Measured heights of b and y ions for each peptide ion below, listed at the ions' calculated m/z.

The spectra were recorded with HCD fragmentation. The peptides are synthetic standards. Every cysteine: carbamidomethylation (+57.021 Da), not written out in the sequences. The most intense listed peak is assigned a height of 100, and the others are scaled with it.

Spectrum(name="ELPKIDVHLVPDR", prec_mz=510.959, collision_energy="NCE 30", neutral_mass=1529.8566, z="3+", peaks=[(175.119,15,"y1+"),(243.134,8,"b2+"),(368.709,16,"y6++"),(387.199,31,"y3+"),(418.243,37,"y7++"),(466.764,13,"b8++"),(468.282,5,"b4+"),(475.756,5,"y8++"),(486.267,28,"y4+"),(523.306,5,"b9++"),(532.298,16,"y9++"),(596.346,19,"y10++"),(599.351,39,"y5+"),(644.872,100,"y11++"),(696.393,7,"b6+"),(736.410,9,"y6+"),(795.461,4,"b7+"),(835.478,3,"y7+"),(950.505,5,"y8+"),(1063.589,6,"y9+")])

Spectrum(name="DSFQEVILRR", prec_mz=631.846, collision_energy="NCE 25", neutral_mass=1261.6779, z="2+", peaks=[(175.119,13,"y1+"),(328.732,4,"y5++"),(444.304,1,"y3+"),(457.283,2,"y7++"),(478.193,1,"b4+"),(530.817,4,"y8++"),(557.388,2,"y4+"),(574.333,100,"y9++"),(607.236,4,"b5+"),(656.457,4,"y5+"),(706.304,2,"b6+"),(785.499,2,"y6+"),(1088.573,8,"b9+")])

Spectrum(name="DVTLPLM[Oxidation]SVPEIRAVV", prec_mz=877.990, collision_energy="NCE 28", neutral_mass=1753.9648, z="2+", peaks=[(215.103,8,"b2+"),(316.150,45,"b3+"),(429.234,8,"b4+"),(444.293,10,"y4+"),(557.377,6,"y5+"),(639.371,2,"b6+"),(663.876,100,"y12++"),(686.420,1,"y6+"),(720.418,22,"y13++"),(769.916,2,"b14++"),(770.942,2,"y14++"),(783.472,72,"y7+"),(786.407,2,"b7+"),(819.450,2,"b15++"),(873.439,2,"b8+"),(882.541,6,"y8+"),(969.573,13,"y9+"),(972.507,3,"b9+"),(1116.608,9,"y10+"),(1229.692,3,"y11+"),(1326.745,52,"y12+")])

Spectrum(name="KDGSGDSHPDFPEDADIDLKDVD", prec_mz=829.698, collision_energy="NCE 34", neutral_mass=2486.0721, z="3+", peaks=[(134.045,5,"y1+"),(233.113,5,"y2+"),(244.129,45,"b2+"),(301.151,5,"b3+"),(392.665,15,"b8++"),(476.235,47,"y4+"),(498.704,97,"b10++"),(560.231,33,"b6+"),(572.239,33,"b11++"),(589.319,25,"y5+"),(620.765,8,"b12++"),(647.263,18,"b7+"),(672.812,8,"y12++"),(685.286,12,"b13++"),(704.346,12,"y6+"),(742.800,28,"b14++"),(778.318,15,"b15++"),(784.322,100,"b8+"),(817.430,8,"y7+"),(835.832,50,"b16++"),(892.374,5,"b17++"),(932.457,3,"y8+"),(949.887,25,"b18++"),(996.402,15,"b10+"),(1003.494,3,"y9+"),(1006.429,10,"b19++"),(1118.521,3,"y10+"),(1143.470,20,"b11+"),(1344.617,10,"y12+")])

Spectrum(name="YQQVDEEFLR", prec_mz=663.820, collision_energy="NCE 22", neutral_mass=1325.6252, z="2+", peaks=[(175.119,8,"y1+"),(288.203,5,"y2+"),(292.129,100,"b2+"),(420.188,29,"b3+"),(435.271,7,"y3+"),(518.259,10,"y8++"),(519.256,13,"b4+"),(564.314,7,"y4+"),(582.288,12,"y9++"),(634.283,3,"b5+"),(693.357,8,"y5+"),(808.384,28,"y6+"),(907.452,26,"y7+"),(1035.510,61,"y8+")])

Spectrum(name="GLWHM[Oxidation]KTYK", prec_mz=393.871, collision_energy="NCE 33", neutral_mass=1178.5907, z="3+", peaks=[(147.113,91,"y1+"),(171.113,29,"b2+"),(310.176,51,"y2+"),(343.681,8,"y5++"),(357.192,1,"b3+"),(385.194,4,"b6++"),(411.224,45,"y3+"),(412.210,100,"y6++"),(435.718,1,"b7++"),(494.251,9,"b4+"),(505.250,48,"y7++"),(539.319,29,"y4+"),(641.286,1,"b5+"),(686.354,34,"y5+"),(823.413,23,"y6+")])

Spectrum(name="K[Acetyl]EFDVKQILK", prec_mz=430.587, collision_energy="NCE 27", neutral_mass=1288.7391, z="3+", peaks=[(147.113,16,"y1+"),(260.197,6,"y2+"),(300.155,26,"b2+"),(315.221,9,"y5++"),(364.755,100,"y6++"),(373.281,4,"y3+"),(422.269,3,"y7++"),(447.224,8,"b3+"),(459.240,4,"b7++"),(495.803,21,"y8++"),(501.340,18,"y4+"),(515.782,5,"b8++"),(560.324,16,"y9++"),(562.251,40,"b4+"),(629.434,14,"y5+"),(661.319,6,"b5+"),(728.503,2,"y6+"),(789.414,3,"b6+"),(843.530,3,"y7+"),(917.473,4,"b7+"),(1030.557,3,"b8+")])

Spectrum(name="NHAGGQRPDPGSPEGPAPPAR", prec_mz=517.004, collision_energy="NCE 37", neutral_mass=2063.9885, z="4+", peaks=[(175.119,12,"y1+"),(220.634,26,"y4++"),(252.109,40,"b2+"),(304.679,6,"y6++"),(323.146,14,"b3+"),(333.190,1,"y7++"),(343.209,19,"y3+"),(440.262,100,"y4+"),(467.218,18,"b9++"),(511.299,23,"y5+"),(515.744,1,"b10++"),(544.255,10,"b11++"),(565.248,5,"b6+"),(587.771,34,"b12++"),(608.352,20,"y6+"),(665.373,21,"y7+"),(700.819,4,"b14++"),(729.329,10,"b15++"),(794.416,4,"y8+"),(933.429,14,"b9+"),(1087.503,2,"b11+"),(1174.535,4,"b12+")])